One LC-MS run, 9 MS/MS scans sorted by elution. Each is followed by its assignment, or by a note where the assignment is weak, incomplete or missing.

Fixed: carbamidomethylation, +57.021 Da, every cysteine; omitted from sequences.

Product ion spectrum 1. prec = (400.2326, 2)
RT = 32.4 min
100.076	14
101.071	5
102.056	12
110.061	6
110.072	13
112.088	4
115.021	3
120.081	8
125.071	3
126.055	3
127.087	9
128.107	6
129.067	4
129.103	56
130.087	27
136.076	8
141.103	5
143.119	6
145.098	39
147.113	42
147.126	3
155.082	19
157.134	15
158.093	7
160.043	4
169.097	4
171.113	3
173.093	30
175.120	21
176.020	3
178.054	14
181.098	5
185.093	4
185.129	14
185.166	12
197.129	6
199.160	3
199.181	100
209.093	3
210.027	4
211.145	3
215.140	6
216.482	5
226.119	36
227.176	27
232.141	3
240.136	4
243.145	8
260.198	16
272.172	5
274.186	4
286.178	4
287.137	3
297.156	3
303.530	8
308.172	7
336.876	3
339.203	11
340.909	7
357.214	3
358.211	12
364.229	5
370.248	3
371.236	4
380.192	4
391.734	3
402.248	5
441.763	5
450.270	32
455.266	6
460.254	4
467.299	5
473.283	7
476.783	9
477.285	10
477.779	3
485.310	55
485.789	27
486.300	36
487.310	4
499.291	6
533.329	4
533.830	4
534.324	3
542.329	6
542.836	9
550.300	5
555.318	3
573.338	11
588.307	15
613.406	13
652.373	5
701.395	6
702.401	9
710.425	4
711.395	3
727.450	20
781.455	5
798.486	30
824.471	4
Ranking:
1) QPIDAVR as its M+1 isotope | very weak, 25%
Ion assignments: 101.071 = a(1); 112.088 = immonium R-NH3; 158.093 = y(1)-NH3; 175.120 = y(1); 209.093 = b(2)-NH3; 226.119 = b(2); 274.186 = y(2); 339.203 = b(3); 460.254 = y(4); 573.338 = y(5); 652.373 = y(6)-H2O

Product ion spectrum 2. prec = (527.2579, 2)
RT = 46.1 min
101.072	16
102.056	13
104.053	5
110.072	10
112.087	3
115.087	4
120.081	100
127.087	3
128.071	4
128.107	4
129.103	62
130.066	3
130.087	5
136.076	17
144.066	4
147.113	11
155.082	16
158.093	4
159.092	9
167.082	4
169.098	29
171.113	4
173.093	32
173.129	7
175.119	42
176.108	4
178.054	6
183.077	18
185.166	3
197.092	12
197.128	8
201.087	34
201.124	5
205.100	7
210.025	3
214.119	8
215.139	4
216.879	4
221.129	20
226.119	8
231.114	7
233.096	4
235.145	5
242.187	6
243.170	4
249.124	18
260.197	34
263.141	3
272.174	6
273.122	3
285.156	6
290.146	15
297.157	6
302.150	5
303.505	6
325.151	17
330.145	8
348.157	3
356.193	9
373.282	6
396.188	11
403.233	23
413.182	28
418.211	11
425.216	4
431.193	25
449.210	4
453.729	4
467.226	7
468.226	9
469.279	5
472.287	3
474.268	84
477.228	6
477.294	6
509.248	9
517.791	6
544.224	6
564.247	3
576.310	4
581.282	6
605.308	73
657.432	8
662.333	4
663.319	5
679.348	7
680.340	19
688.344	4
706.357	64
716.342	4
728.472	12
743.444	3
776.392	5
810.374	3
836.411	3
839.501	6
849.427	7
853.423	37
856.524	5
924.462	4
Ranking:
1) Q(+0.98)AFTMAIDR | very strong, 99%
Ion assignments: 102.056 = a(1); 104.053 = immonium M; 112.087 = immonium R-NH3; 120.081 = immonium F; 158.093 = y(1)-NH3; 173.093 = a(2); 175.119 = y(1); 183.077 = b(2)-H2O; 201.087 = b(2); 205.100 = TM-CO internal; 221.129 = FT-CO internal; 231.114 = FT-H2O internal; 233.096 = TM internal; 249.124 = FT internal; 273.122 = y(2)-NH3; 290.146 = y(2); 330.145 = b(3)-H2O; 348.157 = b(3); 403.233 = y(3); 418.211 = y(7)-H2O^2; 431.193 = b(4)-H2O; 453.729 = y(8)-H2O^2; 474.268 = y(4); 605.308 = y(5); 688.344 = y(6)-H2O; 706.357 = y(6); 853.423 = y(7); 924.462 = y(8)

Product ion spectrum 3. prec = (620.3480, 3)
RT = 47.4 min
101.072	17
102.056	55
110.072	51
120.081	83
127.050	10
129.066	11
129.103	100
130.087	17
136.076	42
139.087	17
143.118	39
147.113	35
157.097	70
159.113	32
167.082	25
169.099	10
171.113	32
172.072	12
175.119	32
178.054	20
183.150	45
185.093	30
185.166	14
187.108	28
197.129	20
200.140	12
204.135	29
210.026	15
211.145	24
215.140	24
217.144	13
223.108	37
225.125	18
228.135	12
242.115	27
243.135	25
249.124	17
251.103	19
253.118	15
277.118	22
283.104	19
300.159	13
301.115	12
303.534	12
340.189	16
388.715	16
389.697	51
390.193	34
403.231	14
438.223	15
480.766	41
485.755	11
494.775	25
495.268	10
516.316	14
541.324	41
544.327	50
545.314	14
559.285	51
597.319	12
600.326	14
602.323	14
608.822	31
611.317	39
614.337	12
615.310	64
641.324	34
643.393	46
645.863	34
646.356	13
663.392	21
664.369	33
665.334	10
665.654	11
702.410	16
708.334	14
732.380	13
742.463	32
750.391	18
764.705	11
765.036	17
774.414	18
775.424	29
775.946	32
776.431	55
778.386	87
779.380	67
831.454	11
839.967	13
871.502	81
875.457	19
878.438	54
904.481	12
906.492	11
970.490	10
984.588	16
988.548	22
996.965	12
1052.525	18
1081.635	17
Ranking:
1) (+42.01)-RIEAEHPIEVVGAQLR | moderate, 70%
Ion assignments: 101.072 = immonium Q; 102.056 = immonium E; 110.072 = immonium H; 175.119 = y(1); 228.135 = VGA internal; 340.189 = PIE internal; 389.697 = b(6)^2; 438.223 = b(7)^2; 485.755 = b(8)-H2O^2; 541.324 = y(10)^2; 544.327 = y(5); 559.285 = b(9)^2; 608.822 = b(10)^2; 614.337 = prec-H2O^3; 641.324 = b(5); 643.393 = y(6); 742.463 = y(7); 750.391 = a(6); 774.414 = y(14)^2; 778.386 = b(6); 871.502 = y(8); 984.588 = y(9); 1081.635 = y(10)

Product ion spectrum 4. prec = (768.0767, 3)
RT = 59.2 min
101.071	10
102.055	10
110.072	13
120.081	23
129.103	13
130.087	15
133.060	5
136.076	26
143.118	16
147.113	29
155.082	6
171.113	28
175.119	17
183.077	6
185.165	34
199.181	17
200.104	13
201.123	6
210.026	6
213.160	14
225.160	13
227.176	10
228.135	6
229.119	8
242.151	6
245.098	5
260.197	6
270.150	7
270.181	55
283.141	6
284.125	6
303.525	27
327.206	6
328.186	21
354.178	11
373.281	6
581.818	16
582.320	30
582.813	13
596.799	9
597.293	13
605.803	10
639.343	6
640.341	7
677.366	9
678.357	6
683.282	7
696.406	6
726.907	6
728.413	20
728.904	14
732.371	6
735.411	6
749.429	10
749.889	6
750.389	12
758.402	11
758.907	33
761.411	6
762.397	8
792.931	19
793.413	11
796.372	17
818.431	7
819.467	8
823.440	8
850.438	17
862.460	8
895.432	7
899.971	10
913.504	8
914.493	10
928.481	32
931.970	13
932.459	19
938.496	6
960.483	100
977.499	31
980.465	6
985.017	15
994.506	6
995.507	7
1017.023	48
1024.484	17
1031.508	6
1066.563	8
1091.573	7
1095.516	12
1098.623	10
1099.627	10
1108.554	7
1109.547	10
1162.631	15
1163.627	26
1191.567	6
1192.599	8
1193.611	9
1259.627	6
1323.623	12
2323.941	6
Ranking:
1) GLVIGYDEPLSRPVD(+14.02)LLM(+15.99)ER | very weak, 25%
2) GLVIGYDEPLSR(+14.02)PVDLLM(+15.99)ER | very weak, 10%
Localization is not certain.
Ion assignments, taking the likeliest candidate: 102.055 = immonium E; 136.076 = immonium Y; 143.118 = a(2); 171.113 = b(2); 175.119 = y(1); 270.181 = b(3); 677.366 = y(5); 696.406 = y(12)-CH4SO^2; 728.413 = y(12)^2; 762.397 = prec-NH3^3; 792.931 = y(13)^2; 850.438 = y(14)^2; 899.971 = y(15)-CH4SO^2; 928.481 = y(16)-CH4SO^2; 931.970 = y(15)^2; 960.483 = y(16)^2; 1017.023 = y(17)^2; 1066.563 = y(18)^2

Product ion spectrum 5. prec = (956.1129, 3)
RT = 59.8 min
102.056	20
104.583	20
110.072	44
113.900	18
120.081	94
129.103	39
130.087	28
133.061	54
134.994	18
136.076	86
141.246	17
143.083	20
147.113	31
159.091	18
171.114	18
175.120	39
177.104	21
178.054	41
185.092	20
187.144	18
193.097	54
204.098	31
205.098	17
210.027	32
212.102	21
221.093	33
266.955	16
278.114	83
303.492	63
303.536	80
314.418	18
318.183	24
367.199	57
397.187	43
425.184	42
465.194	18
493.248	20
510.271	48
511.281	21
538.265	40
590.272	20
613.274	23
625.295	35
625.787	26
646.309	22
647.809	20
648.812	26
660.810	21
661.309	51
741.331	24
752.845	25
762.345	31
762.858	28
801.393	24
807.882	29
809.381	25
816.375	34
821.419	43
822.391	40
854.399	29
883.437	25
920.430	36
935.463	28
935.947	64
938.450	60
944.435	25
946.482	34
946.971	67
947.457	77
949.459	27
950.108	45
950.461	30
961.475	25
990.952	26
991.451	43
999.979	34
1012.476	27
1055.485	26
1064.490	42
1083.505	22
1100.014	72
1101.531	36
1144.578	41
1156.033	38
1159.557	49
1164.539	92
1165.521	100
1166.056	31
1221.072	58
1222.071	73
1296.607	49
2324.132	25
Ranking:
1) GYGFIEAEQGGDVFVHFSAIQMDGYK as its M+1 isotope | very strong, 99%
Ion assignments: 102.056 = immonium E; 110.072 = immonium H; 120.081 = immonium F; 129.103 = y(1)-H2O; 130.087 = y(1)-NH3; 136.076 = immonium Y; 147.113 = y(1); 177.104 = GF-CO internal; 193.097 = a(2); 205.098 = GF internal; 221.093 = b(2); 278.114 = b(3); 318.183 = GFI internal; 367.199 = y(3); 397.187 = a(4); 425.184 = b(4); 465.194 = y(4)-NH3; 510.271 = a(5); 538.265 = b(5); 613.274 = y(5); 648.812 = y(11)^2; 741.331 = y(6); 762.858 = y(13)-H2O^2; 821.419 = y(14)^2; 854.399 = y(7); 935.947 = y(17)^2; 950.108 = prec-NH3^3; 990.952 = y(18)-H2O^2; 991.451 = y(18)-NH3^2; 999.979 = y(18)^2; 1012.476 = y(9); 1055.485 = y(19)-H2O^2; 1064.490 = y(19)^2; 1100.014 = y(20)^2; 1156.033 = y(21)-NH3^2; 1159.557 = y(10); 1164.539 = y(21)^2; 1221.072 = y(22)^2; 1296.607 = y(11)

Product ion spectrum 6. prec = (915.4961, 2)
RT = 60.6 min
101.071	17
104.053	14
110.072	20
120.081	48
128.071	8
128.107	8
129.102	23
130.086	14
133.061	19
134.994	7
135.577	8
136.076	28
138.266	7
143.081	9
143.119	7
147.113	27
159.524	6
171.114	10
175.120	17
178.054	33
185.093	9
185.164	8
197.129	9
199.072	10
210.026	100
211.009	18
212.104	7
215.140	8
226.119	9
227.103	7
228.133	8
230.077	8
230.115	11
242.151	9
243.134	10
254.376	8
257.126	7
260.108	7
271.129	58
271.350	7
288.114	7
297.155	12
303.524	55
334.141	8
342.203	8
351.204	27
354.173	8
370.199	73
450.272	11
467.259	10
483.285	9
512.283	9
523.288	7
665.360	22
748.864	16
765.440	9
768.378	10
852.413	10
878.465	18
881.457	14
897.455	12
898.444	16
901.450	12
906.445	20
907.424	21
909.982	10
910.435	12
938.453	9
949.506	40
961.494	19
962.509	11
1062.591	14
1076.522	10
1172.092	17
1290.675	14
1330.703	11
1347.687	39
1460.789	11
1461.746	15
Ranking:
1) (+42.01)-LDVIGNNIANVNTVGFK | strong, 85%
Ion assignments: 120.081 = immonium F; 128.107 = a(1); 129.102 = y(1)-H2O; 130.086 = y(1)-NH3; 147.113 = y(1); 243.134 = a(2); 271.129 = b(2); 342.203 = a(3); 351.204 = y(3); 370.199 = b(3); 450.272 = y(4); 483.285 = b(4); 523.288 = y(10)-NH3^2; 665.360 = y(6); 768.378 = b(7); 878.465 = y(8); 881.457 = b(8); 949.506 = y(9); 1062.591 = y(10); 1290.675 = y(12); 1347.687 = y(13); 1460.789 = y(14); 1461.746 = b(14)-H2O

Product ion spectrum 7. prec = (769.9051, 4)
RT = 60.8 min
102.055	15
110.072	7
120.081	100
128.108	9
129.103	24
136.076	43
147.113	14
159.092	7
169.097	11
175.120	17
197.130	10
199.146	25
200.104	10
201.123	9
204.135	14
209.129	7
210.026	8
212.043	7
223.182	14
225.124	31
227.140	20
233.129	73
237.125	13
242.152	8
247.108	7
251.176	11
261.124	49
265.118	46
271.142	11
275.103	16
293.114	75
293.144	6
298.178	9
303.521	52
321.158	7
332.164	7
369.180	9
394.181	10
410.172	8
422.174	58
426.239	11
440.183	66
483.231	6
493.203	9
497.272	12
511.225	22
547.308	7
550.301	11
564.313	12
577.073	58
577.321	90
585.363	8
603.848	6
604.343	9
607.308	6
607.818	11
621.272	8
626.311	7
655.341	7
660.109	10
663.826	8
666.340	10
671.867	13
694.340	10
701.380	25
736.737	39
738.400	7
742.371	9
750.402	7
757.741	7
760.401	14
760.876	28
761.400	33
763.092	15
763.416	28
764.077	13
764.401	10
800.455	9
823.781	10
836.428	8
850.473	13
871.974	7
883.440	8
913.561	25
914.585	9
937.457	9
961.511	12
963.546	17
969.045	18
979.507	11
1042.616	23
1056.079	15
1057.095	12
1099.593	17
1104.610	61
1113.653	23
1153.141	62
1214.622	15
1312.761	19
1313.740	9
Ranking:
1) EYFAPYPPSSPSIALLKDGELVHFIER as its M+1 isotope | very strong, 99%
Ion assignments: 102.055 = a(1); 110.072 = immonium H; 120.081 = immonium F; 136.076 = immonium Y; 169.097 = AP internal; 175.120 = y(1); 201.123 = SI internal; 209.129 = y(3)^2; 233.129 = PY-CO internal; 261.124 = PY internal; 265.118 = a(2); 275.103 = b(2)-H2O; 293.114 = b(2); 298.178 = PSI internal; 332.164 = APY internal; 369.180 = PPSS internal; 422.174 = b(3)-H2O; 440.183 = b(3); 493.203 = b(4)-H2O; 511.225 = b(4); 547.308 = y(14)^3; 550.301 = y(9)^2; 564.313 = y(4); 607.818 = y(10)^2; 671.867 = y(11)^2; 701.380 = y(5); 736.737 = y(20)^3; 800.455 = y(6); 969.045 = y(17)^2; 1056.079 = y(19)^2; 1099.593 = y(9); 1104.610 = y(20)^2; 1153.141 = y(21)^2; 1214.622 = y(10)

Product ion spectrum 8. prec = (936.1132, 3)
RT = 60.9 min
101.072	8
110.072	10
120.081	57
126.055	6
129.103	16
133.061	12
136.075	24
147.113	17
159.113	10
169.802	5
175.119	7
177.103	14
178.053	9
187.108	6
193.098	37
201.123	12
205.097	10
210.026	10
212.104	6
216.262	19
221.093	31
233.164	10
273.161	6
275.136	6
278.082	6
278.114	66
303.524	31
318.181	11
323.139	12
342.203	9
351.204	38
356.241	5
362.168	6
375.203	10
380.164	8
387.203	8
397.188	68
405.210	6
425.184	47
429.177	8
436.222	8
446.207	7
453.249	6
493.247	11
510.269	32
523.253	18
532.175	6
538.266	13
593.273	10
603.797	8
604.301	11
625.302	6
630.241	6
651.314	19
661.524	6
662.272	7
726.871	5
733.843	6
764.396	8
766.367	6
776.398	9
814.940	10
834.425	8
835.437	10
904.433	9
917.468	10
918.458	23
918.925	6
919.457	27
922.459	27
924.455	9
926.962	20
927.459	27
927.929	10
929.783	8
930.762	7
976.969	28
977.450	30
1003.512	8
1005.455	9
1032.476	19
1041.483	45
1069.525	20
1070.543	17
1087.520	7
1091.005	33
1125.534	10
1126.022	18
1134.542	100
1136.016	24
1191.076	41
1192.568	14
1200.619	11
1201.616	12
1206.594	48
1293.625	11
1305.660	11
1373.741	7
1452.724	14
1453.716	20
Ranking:
1) GYGFISVEDGNDVFVHFSAIQGDGFK as its M+1 isotope | very strong, 99%
Ion assignments: 101.072 = immonium Q; 110.072 = immonium H; 120.081 = immonium F; 129.103 = y(1)-H2O; 136.075 = immonium Y; 147.113 = y(1); 159.113 = SV-CO internal; 177.103 = GF-CO internal; 187.108 = SV internal; 193.098 = a(2); 201.123 = IS internal; 205.097 = GF internal; 221.093 = b(2); 278.114 = b(3); 318.181 = GFI internal; 351.204 = y(3); 397.188 = a(4); 425.184 = b(4); 510.269 = a(5); 523.253 = y(5); 538.266 = b(5); 603.797 = y(11)^2; 604.301 = y(11)^2 M+1; 625.302 = b(6); 651.314 = y(6); 726.871 = y(13)^2; 764.396 = y(7); 776.398 = y(14)^2; 835.437 = y(8); 919.457 = y(17)^2; 922.459 = y(9); 929.783 = prec-H2O^3; 976.969 = y(18)^2; 977.450 = b(18)-NH3^2; 1032.476 = y(19)-H2O^2; 1041.483 = y(19)^2; 1069.525 = y(10); 1091.005 = y(20)^2; 1125.534 = y(21)-H2O^2; 1126.022 = y(21)-NH3^2; 1134.542 = y(21)^2; 1191.076 = y(22)^2; 1206.594 = y(11); 1305.660 = y(12); 1452.724 = y(13); 1453.716 = y(13) M+1

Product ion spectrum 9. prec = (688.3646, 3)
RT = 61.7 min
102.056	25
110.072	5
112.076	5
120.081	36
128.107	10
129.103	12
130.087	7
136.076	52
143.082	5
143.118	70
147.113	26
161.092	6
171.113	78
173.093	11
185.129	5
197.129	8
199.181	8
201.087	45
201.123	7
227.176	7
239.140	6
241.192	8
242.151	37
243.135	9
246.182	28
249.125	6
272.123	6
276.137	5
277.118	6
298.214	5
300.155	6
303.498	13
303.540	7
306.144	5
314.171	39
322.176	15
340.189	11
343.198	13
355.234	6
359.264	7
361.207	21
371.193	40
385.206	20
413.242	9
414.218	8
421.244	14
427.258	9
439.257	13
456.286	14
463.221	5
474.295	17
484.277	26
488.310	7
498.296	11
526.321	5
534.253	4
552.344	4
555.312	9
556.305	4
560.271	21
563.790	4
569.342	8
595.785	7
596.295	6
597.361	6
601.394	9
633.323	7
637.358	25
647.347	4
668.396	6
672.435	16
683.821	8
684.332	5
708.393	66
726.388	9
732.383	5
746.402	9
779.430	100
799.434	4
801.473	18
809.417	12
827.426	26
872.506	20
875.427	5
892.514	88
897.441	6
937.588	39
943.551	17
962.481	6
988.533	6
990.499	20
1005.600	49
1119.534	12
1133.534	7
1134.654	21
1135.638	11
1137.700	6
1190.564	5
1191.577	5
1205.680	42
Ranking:
1) (+43.01)-LIDRDATYEAAEAIELVK | weak, 50%
Ion assignments: 102.056 = immonium E; 129.103 = a(1); 130.087 = y(1)-NH3; 136.076 = immonium Y; 147.113 = y(1); 246.182 = y(2); 359.264 = y(3); 385.206 = b(3); 488.310 = y(4); 596.295 = b(10)^2; 601.394 = y(5); 672.435 = y(6); 801.473 = y(7); 872.506 = y(8); 897.441 = y(16)^2; 943.551 = y(9); 1191.577 = b(10)

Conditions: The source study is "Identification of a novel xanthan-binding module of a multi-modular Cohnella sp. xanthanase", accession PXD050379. The origin of the sample is Cohnella sp. Recorded for this sample: strain: 56 VKM B-36720; genome: JAZDQE000000000; material: culture supernatant (secretome); extract: in-gel tryptic digest. Protease used: trypsin. Recorded with HCD fragmentation (instrument: Q Exactive HF).